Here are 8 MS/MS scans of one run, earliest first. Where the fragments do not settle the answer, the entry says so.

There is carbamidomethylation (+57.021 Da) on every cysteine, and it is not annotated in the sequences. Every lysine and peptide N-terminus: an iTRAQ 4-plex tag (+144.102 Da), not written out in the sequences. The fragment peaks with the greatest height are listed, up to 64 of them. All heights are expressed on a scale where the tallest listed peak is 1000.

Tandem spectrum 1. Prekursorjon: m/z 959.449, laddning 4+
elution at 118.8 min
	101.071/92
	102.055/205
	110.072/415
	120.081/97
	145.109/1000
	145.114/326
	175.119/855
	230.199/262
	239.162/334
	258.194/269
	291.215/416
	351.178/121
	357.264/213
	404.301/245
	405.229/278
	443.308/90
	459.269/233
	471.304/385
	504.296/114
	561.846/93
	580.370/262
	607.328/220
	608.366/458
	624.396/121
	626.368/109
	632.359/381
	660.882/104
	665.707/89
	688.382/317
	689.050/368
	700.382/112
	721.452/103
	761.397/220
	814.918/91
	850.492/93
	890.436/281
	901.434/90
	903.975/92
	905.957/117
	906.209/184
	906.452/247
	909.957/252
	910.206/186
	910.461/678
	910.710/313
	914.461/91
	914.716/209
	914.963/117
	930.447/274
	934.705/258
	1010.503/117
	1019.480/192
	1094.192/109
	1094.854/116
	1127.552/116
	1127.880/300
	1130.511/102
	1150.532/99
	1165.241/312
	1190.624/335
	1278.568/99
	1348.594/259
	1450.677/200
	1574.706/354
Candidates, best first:
* IVNHLEKES(+79.97)QEFLRS(+79.97)PEAEEEEEQVMVR picked at isotope +2 (fairly high, 95%)
* IVNHLEKES(+79.97)Q(+0.98)EFLRS(+79.97)PEAEEEEEQVMVR picked at isotope +1 (very low, 5%)
The 1 Da shift has two readings: isotope or deamidation.
Molecular formula: C152[13C]6H256N42[15N]2O60P2S | Share of listed intensity explained: 49% | From protein: Nestin (Nes, Q6P5H2) | Organism: Mus musculus
Peak identities under the best match: 175.12 = y1 +R, 405.23 = y3 +MV, 504.30 = y4 +V, 632.36 = y5 +Q, 761.40 = y6 +E, 890.44 = y7 +E, 1019.48 = y8 +E, 1348.59 = y11 +AEE, 1574.71 = y13 +PE, 258.19 = b1 +I, 357.26 = b2 +V, 471.30 = b3 +N, 608.37 = b4 +H, 721.45 = b5 +L, 850.49 = b6 +E, 561.85 = b7(2+) +K, 626.37 = b8(2+) +E, 1130.51 = y9-18, 660.88 = b9-98(2+), 230.20 = a1, 443.31 = a3, 580.37 = a4, 351.18 = int. VNH, 101.07 = imm. Q, 102.06 = imm. E, 110.07 = imm. H, 120.08 = imm. F, 145.11 = intact tag

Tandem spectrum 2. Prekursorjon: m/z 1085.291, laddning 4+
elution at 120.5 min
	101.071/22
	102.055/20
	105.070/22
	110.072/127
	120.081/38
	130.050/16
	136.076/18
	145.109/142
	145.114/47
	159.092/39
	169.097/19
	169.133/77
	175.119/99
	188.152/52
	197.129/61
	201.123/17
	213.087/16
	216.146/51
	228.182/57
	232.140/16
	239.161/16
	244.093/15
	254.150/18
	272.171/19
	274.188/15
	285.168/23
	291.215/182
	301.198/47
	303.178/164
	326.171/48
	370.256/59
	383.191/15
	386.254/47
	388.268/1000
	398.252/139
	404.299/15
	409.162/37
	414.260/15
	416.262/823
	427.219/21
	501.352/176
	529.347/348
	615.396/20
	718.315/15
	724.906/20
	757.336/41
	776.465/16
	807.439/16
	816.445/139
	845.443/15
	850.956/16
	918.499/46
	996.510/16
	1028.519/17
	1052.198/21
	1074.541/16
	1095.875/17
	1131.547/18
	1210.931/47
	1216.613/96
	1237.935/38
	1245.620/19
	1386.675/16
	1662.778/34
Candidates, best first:
* ASLLPVETSQDLEDKM(+15.99)EGSFGS(+79.97)PSKQESSENLPK picked at isotope +1 (medium, 75%)
* ASLLPVETSQDLEDKM(+15.99)EGSFGSPS(+79.97)KQESSENLPK picked at isotope +1 (very low, 5%)
Localization is not certain.
Peak identities under the best match: 291.22 = y1 +K, 388.27 = y2 +P, 501.35 = y3 +L, 615.40 = y4 +N, 918.50 = y7 +SSE, 816.45 = y12(2+), 216.15 = b1 +A, 303.18 = b2 +S, 416.26 = b3 +L, 529.35 = b4 +L, 274.19 = y1-17, 370.26 = y2-18, 807.44 = y12-18(2+), 850.96 = y13-98(2+), 996.51 = y16-98(2+), 285.17 = b2-18, 398.25 = b3-18, 188.15 = a1, 169.13 = int. PV-28, 197.13 = int. PV, 201.12 = int. SL, 244.09 = int. QD, 326.17 = int. PVE, 427.22 = int. PVET, 101.07 = imm. Q, 102.06 = imm. E, 120.08 = imm. F, 145.11 = intact tag

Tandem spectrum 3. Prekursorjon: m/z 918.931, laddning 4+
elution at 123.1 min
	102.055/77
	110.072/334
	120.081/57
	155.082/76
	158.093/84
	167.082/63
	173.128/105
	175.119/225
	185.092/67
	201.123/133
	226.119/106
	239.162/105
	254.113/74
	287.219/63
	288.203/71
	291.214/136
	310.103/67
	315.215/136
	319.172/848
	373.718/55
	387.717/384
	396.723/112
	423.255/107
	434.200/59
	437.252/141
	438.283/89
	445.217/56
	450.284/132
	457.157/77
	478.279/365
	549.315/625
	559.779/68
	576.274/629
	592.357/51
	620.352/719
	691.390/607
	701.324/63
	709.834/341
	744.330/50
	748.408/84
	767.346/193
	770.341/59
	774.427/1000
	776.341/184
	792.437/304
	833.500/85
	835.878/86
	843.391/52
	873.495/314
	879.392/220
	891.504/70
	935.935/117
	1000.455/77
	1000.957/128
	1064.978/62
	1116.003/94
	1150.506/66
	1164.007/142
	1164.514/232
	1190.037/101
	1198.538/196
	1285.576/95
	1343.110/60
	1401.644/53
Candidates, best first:
* GLYAAATVISS(+79.97)PSTEELSHDQGDRASLDAADSGR picked at isotope +1 (very low, 35%)
* GLYAAATVISSPS(+79.97)TEELSHDQGDRASLDAADSGR picked at isotope +1 (very low, 25%)
* GLYAAATVISSPST(+79.97)EELSHDQGDRASLDAADSGR picked at isotope +1 (very low, 20%)
* GLYAAATVIS(+79.97)SPSTEELSHDQGDRASLDAADSGR picked at isotope +1 (very low, 10%)
Localization is not certain.
From protein: Rap guanine nucleotide exchange factor 2 (Rapgef2, Q8CHG7) | Organism: Mus musculus
Peak identities under the best match: 175.12 = y1 +R, 319.17 = y3 +SG, 434.20 = y4 +D, 576.27 = y6 +AA, 559.78 = y11(2+), 709.83 = y14(2+) +QGD, 767.35 = y15(2+) +D, 835.88 = y16(2+) +H, 879.39 = y17(2+) +S, 935.94 = y18(2+) +L, 1000.46 = y19(2+) +E, 1064.98 = y20(2+) +E, 315.22 = b2 +GL, 478.28 = b3 +Y, 549.32 = b4 +A, 620.35 = b5 +A, 691.39 = b6 +A, 792.44 = b7 +T, 891.50 = b8 +V, 158.09 = y1-17, 1401.64 = y14-17, 701.32 = y14-17(2+), 1150.51 = y22-17(2+), 1198.54 = y23-18(2+), 1285.58 = y25-98(2+), 774.43 = b7-18, 873.50 = b8-18, 287.22 = a2, 450.28 = a3, 592.36 = a5, 167.08 = int. PS-18, 173.13 = int. TV-28, 185.09 = int. PS, 201.12 = int. TV, 102.06 = imm. E, 110.07 = imm. H, 1000.96 = y19(2+) isotope

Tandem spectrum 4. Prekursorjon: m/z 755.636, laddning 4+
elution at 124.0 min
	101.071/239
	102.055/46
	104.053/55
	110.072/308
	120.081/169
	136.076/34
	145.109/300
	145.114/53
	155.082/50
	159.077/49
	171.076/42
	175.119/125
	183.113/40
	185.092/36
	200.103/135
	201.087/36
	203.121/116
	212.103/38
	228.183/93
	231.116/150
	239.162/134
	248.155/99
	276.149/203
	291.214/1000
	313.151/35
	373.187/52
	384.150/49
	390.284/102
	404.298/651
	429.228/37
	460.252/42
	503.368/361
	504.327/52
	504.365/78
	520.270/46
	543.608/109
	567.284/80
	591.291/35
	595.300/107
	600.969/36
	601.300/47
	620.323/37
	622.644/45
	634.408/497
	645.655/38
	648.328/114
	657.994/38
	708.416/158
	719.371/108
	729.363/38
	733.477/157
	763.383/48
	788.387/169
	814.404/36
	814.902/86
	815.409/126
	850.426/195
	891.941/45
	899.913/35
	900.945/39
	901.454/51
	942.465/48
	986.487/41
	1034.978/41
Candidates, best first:
* MPFQAS(+79.97)PGGKGEGGGATTSAQVMVIK picked at isotope +1 (high, 98%)
Molecular formula: C119[13C]9H213N33[15N]3O41PS2 | Share of listed intensity explained: 70% | From protein: Methyl-CpG-binding protein 2 (Mecp2, Q9Z2D6) | Organism: Mus musculus
Peak identities: 291.21 = y1 +K, 404.30 = y2 +I, 503.37 = y3 +V, 634.41 = y4 +M, 733.48 = y5 +V, 276.15 = b1 +M, 520.27 = b3 +PF, 648.33 = b4 +Q, 719.37 = b5 +A, 788.39 = b6-98, 942.47 = b8-98, 814.90 = b15-98(2+), 850.43 = b16-98(2+), 900.95 = b17-98(2+), 1034.98 = b19-18(2+), 248.16 = a1, 155.08 = int. PG, 159.08 = int. SA, 200.10 = int. QA, 203.12 = int. VM-28, 212.10 = int. PGG, 231.12 = int. VM, 373.19 = int. PFQ, 101.07 = imm. Q, 102.06 = imm. E, 104.05 = imm. M, 120.08 = imm. F, 145.11 = intact tag, 815.41 = b15-98(2+) isotope, 901.45 = b17-98(2+) isotope

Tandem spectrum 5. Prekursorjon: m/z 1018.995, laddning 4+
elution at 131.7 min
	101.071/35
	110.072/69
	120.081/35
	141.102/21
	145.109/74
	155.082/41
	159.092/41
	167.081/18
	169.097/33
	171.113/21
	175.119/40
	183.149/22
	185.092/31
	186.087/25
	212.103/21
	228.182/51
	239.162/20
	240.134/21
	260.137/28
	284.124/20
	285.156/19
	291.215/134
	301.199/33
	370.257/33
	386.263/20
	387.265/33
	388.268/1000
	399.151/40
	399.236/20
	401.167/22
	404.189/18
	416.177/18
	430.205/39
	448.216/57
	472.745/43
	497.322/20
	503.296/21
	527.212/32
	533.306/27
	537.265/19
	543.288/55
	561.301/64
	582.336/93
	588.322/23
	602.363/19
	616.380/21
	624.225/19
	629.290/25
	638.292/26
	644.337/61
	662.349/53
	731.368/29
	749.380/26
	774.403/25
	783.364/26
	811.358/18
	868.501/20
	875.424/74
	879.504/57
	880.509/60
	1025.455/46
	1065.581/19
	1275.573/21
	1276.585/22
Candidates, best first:
* DTSLTSGS(+79.97)PTSDLGQTWNNSKLPGEDQNGLVDPK picked at isotope +2 (fairly high, 85%)
Molecular formula: C161[13C]9H273N45[15N]3O65P | Share of listed intensity explained: 68% | From protein: Protein prune homolog 2 (Prune2, Q52KR3) | Organism: Mus musculus
Peak identities: 291.22 = y1 +K, 388.27 = y2 +P, 503.30 = y3 +D, 602.36 = y4 +V, 260.14 = b1 +D, 448.22 = b3 +TS, 561.30 = b4 +L, 662.35 = b5 +T, 749.38 = b6 +S, 370.26 = y2-18, 868.50 = y7-18, 430.21 = b3-18, 543.29 = b4-18, 644.34 = b5-18, 731.37 = b6-18, 875.42 = b8-98, 1275.57 = b12-98, 533.31 = a4, 155.08 = int. PG, 171.11 = int. LG, 186.09 = int. GQ, 284.12 = int. PGE, 285.16 = int. NGL, 399.15 = int. PGED, 401.17 = int. PTSD, 527.21 = int. PGEDQ, 588.32 = int. NNSK, 101.07 = imm. Q, 159.09 = imm. W, 145.11 = intact tag, 1276.59 = b12-98 isotope

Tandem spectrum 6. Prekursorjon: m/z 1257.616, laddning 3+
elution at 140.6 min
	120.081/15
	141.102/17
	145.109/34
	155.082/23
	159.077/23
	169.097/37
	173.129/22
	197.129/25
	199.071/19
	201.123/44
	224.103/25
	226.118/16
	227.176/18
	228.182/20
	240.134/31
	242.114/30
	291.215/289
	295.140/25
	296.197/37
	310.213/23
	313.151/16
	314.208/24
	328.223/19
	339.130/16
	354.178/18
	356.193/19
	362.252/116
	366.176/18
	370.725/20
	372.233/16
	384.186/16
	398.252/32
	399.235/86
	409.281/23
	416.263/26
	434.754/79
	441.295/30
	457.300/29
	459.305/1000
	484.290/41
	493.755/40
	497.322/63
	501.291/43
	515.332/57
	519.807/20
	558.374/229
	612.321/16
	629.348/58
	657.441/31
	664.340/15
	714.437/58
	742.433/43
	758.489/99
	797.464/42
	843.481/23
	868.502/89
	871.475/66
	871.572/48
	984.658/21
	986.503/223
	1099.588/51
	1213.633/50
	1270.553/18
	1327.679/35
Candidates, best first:
* RAEQIEDINNTGTESASEEGDDS(+79.97)LLITVVPAK picked at isotope +1 (low, 60%)
* RAEQIEDINNTGTESAS(+79.97)EEGDDSLLITVVPAK picked at isotope +1 (very low, 20%)
* RAEQIEDINNTGTES(+79.97)ASEEGDDSLLITVVPAK picked at isotope +1 (very low, 10%)
Localization is not certain.
From protein: Nexilin (Nexn, Q7TPW1) | Organism: Mus musculus
Peak identities under the best match: 291.22 = y1 +K, 362.25 = y2 +A, 459.31 = y3 +P, 558.37 = y4 +V, 657.44 = y5 +V, 758.49 = y6 +T, 871.57 = y7 +I, 984.66 = y8 +L, 501.29 = b3 +RAE, 629.35 = b4 +Q, 742.43 = b5 +I, 871.48 = b6 +E, 986.50 = b7 +D, 493.76 = b7(2+), 1099.59 = b8 +I, 1213.63 = b9 +N, 1327.68 = b10 +N, 664.34 = b10(2+), 441.30 = y3-18, 612.32 = b4-17, 714.44 = a5, 843.48 = a6, 141.10 = int. PA-28, 159.08 = int. TG, 169.10 = int. PA, 173.13 = int. TV-28, 197.13 = int. VP, 201.12 = int. TV, 227.18 = int. LL, 296.20 = int. VVP, 310.21 = int. LIT-18, 314.21 = int. ITV, 328.22 = int. LIT, 145.11 = intact tag

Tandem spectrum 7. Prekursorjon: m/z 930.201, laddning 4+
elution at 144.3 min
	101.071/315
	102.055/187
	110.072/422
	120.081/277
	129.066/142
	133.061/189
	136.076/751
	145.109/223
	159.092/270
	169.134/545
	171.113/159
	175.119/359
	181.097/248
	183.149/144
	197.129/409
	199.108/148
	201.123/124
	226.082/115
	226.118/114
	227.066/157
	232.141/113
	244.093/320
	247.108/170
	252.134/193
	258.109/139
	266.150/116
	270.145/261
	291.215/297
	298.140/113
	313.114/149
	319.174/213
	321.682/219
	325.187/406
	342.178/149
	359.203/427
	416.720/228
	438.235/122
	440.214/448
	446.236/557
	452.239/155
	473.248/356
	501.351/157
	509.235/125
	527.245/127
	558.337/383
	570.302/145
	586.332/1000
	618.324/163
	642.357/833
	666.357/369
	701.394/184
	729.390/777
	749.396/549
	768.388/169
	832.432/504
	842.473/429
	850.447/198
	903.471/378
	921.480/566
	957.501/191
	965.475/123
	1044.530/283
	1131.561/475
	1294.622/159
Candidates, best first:
* SSPGLYTAPVQDSLQPTAVS(+79.97)PTYSSDISPVSPSR picked at isotope +2 (low, 55%)
* SSPGLYTAPVQDS(+79.97)LQPTAVSPTYSSDISPVSPSR picked at isotope +2 (very low, 20%)
* SSPGLYTAPVQDSLQPT(+79.97)AVSPTYSSDISPVSPSR picked at isotope +2 (very low, 10%)
* SSPGLYTAPVQDSLQPTAVSPT(+79.97)YSSDISPVSPSR picked at isotope +2 (very low, 5%)
Localization is not certain.
From protein: Synaptopodin (Synpo, Q8CC35) | Organism: Mus musculus
Peak identities under the best match: 175.12 = y1 +R, 359.20 = y3 +PS, 446.24 = y4 +S, 642.36 = y6 +PV, 321.68 = y6(2+), 729.39 = y7 +S, 842.47 = y8 +I, 957.50 = y9 +D, 1044.53 = y10 +S, 1131.56 = y11 +S, 1294.62 = y12 +Y, 232.14 = b1 +S, 319.17 = b2 +S, 473.25 = b4 +PG, 586.33 = b5 +L, 749.40 = b6 +Y, 850.45 = b7 +T, 921.48 = b8 +A, 342.18 = y3-17, 965.48 = y19-98(2+), 832.43 = b7-18, 903.47 = b8-18, 558.34 = a5, 169.13 = int. PV-28, 171.11 = int. GL, 181.10 = int. PT-18, 197.13 = int. PV, 199.11 = int. PT, 201.12 = int. SL, 226.12 = int. QP, 244.09 = int. QD, 252.13 = int. TAP-18, 270.15 = int. TAP, 325.19 = int. PVQ, 440.21 = int. PVQD, 527.25 = int. PVQDS, 101.07 = imm. Q, 136.08 = imm. Y, 145.11 = intact tag

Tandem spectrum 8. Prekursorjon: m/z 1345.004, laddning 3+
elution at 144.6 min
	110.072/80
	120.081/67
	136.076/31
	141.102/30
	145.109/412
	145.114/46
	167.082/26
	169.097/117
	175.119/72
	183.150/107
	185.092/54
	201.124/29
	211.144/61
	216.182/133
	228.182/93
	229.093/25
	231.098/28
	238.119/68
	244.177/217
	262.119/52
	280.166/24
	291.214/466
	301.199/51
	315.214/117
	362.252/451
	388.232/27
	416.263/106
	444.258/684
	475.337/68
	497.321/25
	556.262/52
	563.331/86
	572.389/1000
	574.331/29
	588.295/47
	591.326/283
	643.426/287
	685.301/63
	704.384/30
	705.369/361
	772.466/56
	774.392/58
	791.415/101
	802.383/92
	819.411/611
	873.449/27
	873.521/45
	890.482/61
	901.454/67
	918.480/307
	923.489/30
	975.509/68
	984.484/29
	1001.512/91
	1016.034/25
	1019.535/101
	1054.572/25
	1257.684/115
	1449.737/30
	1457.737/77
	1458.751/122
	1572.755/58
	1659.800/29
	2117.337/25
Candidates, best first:
* VAEFNNVTPLSEEEVTSVKDMS(+79.97)PSAETEAPLAK picked at isotope +1 (fairly high, 95%)
Molecular formula: C163[13C]9H280N40[15N]3O63PS | Share of listed intensity explained: 89% | From protein: Microtubule-associated protein 4 (Map4, P27546) | Organism: Mus musculus
Peak identities: 291.21 = y1 +K, 362.25 = y2 +A, 475.34 = y3 +L, 572.39 = y4 +P, 643.43 = y5 +A, 772.47 = y6 +E, 873.52 = y7 +T, 1257.68 = y11, 244.18 = b1 +V, 315.21 = b2 +A, 444.26 = b3 +E, 591.33 = b4 +F, 705.37 = b5 +N, 819.41 = b6 +N, 918.48 = b7 +V, 1019.54 = b8 +T, 1457.74 = y13-98, 1016.03 = y17-98(2+), 802.38 = b6-17, 901.45 = b7-17, 1001.51 = b8-18, 216.18 = a1, 416.26 = a3, 563.33 = a4, 791.42 = a6, 890.48 = a7, 141.10 = int. AP-28, 167.08 = int. PS-18, 169.10 = int. AP, 183.15 = int. PL-28, 185.09 = int. PS, 201.12 = int. VT, 211.14 = int. PL, 229.09 = int. NN, 231.10 = int. ET, 262.12 = int. FN, 388.23 = int. KD, 556.26 = int. PLSEE, 574.33 = int. SVKD, 685.30 = int. PLSEEE, 120.08 = imm. F, 145.11 = intact tag, 1458.75 = y13-98 isotope

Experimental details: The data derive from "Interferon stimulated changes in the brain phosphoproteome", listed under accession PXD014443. The sample under study is from Mus musculus. Proteins were subjected to digestion with trypsin. Acquisition instrument: Q Exactive.